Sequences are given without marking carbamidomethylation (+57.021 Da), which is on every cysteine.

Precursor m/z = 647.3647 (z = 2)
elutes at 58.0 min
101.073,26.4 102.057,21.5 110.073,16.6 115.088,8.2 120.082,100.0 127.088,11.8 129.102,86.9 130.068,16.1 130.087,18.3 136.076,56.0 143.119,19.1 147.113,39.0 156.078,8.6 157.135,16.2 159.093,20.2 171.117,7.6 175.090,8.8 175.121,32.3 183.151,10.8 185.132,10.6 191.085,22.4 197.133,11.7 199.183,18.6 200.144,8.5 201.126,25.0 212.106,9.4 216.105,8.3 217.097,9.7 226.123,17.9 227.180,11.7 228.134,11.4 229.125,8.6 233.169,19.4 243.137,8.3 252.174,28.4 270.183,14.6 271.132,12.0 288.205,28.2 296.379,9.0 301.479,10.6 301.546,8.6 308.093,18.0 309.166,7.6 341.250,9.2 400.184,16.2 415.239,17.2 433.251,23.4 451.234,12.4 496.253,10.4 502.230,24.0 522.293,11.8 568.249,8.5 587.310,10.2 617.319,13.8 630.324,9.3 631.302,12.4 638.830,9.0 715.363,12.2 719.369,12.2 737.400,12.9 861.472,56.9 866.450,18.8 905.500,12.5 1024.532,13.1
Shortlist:
1. [+27.9949]-LKYPLEEFVK - 0.75
2. LK[+27.9949]YPLEEFVK - 0.10
3. anything else - 0.15
The site of the modification is ambiguous.
From protein: 4-aminobutyrate aminotransferase, mitochondrial (ABAT, P80404) | Species: Homo sapiens
Marked peaks, taking the likeliest candidate: y1 147.113 | y4 522.293 | y7 861.472 | y8 1024.532 | b2 270.183 | b3 433.251 | b7^2+ 451.234 | y1-H2O 129.102 | y1-NH3 130.087 | b2-H2O 252.174 | b3-H2O 415.239 | int PLEEFV 715.363 | F immonium 120.082 | Y immonium 136.076

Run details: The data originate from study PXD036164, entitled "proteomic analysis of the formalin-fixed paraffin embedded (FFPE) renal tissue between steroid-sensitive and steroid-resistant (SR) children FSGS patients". Taxon: Homo sapiens. The sample: material: kidney biopsy, formalin-fixed paraffin-embedded; clinical group: focal segmental glomerulosclerosis (children). Enzyme used for proteolysis: trypsin. Setup: Q Exactive HF, HCD.